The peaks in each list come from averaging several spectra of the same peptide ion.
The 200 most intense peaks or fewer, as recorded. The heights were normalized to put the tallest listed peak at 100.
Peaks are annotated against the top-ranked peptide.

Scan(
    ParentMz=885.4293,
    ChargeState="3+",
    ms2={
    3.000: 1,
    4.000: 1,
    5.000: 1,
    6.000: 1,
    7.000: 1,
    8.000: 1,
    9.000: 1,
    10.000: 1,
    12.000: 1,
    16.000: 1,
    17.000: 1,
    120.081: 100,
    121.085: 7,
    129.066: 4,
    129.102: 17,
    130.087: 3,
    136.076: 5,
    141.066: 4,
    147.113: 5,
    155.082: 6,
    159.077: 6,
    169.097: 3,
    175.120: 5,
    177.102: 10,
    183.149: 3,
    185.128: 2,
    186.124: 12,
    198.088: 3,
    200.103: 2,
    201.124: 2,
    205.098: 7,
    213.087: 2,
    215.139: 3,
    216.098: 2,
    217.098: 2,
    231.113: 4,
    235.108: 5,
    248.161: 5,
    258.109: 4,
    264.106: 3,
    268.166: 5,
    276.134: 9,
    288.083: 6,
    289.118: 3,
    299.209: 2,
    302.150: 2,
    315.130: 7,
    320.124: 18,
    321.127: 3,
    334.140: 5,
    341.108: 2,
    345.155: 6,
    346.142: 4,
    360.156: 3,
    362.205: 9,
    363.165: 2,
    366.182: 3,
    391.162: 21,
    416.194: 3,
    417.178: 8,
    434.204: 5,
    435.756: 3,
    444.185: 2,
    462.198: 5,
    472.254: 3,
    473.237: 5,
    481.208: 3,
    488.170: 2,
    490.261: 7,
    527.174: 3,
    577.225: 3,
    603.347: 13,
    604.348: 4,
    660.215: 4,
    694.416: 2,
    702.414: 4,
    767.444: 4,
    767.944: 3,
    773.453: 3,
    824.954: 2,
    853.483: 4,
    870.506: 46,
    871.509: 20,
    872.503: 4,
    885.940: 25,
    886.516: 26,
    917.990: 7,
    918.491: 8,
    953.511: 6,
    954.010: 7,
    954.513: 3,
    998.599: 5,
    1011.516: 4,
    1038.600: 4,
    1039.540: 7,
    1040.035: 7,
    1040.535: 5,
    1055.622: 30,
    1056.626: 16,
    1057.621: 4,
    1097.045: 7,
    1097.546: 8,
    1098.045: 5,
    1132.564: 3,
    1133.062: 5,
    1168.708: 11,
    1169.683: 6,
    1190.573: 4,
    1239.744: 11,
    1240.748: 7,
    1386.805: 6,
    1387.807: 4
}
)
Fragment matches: 147.113: y1, 248.161: y2, 362.205: y3, 490.261: y4, 603.347: y5, 702.414: y6, 773.453: y7, 870.506: y8, 435.756: y8^2+, 998.599: y9, 1055.622: y10, 1168.708: y11, 1239.744: y12, 1386.805: y13, 767.444: y14^2+, 824.954: y15^2+, 917.990: y17^2+, 953.511: y18^2+, 1039.540: y20^2+, 1097.045: y21^2+, 1132.564: y22^2+, 129.066: b2, 276.134: b3, 391.162: b4, 462.198: b5, 577.225: b6, 129.102: y1-H2O, 130.087: y1-NH3, 472.254: y4-H2O, 473.237: y4-NH3, 853.483: y8-NH3, 1038.600: y10-NH3, 444.185: b5-H2O, 363.165: a4, 434.204: a5, 169.097: internal PA, 177.102: internal GF-CO, 185.128: internal AI, 186.124: internal GK, 198.088: internal NT-H2O, 205.098: internal GF, 216.098: internal NT, 258.109: internal AGE, 268.166: internal PAV, 288.083: internal N[Deamidated]GD, 299.209: internal IGK, 320.124: internal GFD, 334.140: internal FDA, 366.182: internal FFA, 481.208: internal DFFA, 120.081: imm. F, 121.085: imm. F isotope, 321.127: internal GFD isotope, 604.348: y5 isotope, 767.944: y14^2+ isotope, 871.509: y8 isotope, 872.503: y8 2nd isotope, 918.491: y17^2+ isotope, 954.010: y18^2+ isotope, 954.513: y18^2+ 2nd isotope, 1040.035: y20^2+ isotope, 1040.535: y20^2+ 2nd isotope, 1056.626: y10 isotope, 1057.621: y10 2nd isotope, 1097.546: y21^2+ isotope, 1098.045: y21^2+ 2nd isotope, 1133.062: y22^2+ isotope, 1240.748: y12 isotope, 1387.807: y13 isotope
Assignment: AGFDAN[Deamidated]GDAGEDFFAIGKPAVLQNTK (confidence 0.99)
Modified residues: deamidation on N6; Molecular formula: C118H176N30O40; Calculated mass: 2653.2660 Da; Intensity explained: 77%; Cleavages seen: 22 of 25; From protein: Flagellar hook-associated protein 1 (flgK, P33235); Position in protein: 315-340; Taxon: Escherichia coli; Order not shown by the fragments: A1-G2, G7-D8, G10-E11

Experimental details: This sample is of Escherichia coli origin. Precursor fragmentation: HCD.